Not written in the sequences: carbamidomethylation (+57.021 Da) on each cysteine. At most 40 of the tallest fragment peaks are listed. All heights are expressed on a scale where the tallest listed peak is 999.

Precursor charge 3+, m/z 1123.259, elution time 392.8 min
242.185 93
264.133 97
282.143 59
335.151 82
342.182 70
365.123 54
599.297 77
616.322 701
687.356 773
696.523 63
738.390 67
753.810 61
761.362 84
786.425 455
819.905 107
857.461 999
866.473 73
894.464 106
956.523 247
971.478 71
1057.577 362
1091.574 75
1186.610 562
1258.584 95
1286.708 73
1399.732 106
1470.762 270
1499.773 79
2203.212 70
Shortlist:
1. LKPPFPADIGVFGCPTTVANVETVAVAPAICR | 0.90
Elemental formula: C152H243N39O43S2
Calculated monoisotopic mass: 3366.7468 Da
Cleavages seen: 13 of 31
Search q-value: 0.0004
Source protein: NADH dehydrogenase [ubiquinone] flavoprotein 1, mitochondrial (TRIADDRAFT_28664, B3S4B4)
Protein positions: 191-222
Observed mass: 3366.755 Da
Residues the ladder does not order: L1-K2, P3-D8, I9-C14, P15-V18, N20-V21, P28-I30, C31-R32
Identified fragments:
242.185 93 b2
264.133 97 ?
282.143 59 ?
335.151 82 y2
342.182 70 int. PPF
365.123 54 int. FGC
599.297 77 y5-NH3
616.322 701 y5
687.356 773 y6
696.523 63 ?
738.390 67 ?
753.810 61 ?
761.362 84 ?
786.425 455 y7
819.905 107 ?
857.461 999 y8
866.473 73 b8
894.464 106 ?
956.523 247 y9
971.478 71 ?
1057.577 362 y10
1091.574 75 b21^2
1186.610 562 y11
1258.584 95 ?
1286.708 73 ?
1399.732 106 y13
1470.762 270 y14
1499.773 79 b14
2203.212 70 ?

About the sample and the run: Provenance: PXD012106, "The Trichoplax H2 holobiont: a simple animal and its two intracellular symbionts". Source organism: Trichoplax sp. H2. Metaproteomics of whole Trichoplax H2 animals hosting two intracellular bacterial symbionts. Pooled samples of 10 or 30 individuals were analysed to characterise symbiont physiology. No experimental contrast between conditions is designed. Sample details: material: whole animals. The digesting enzyme was trypsin. Instrument = Q Exactive; fragmentation = HCD.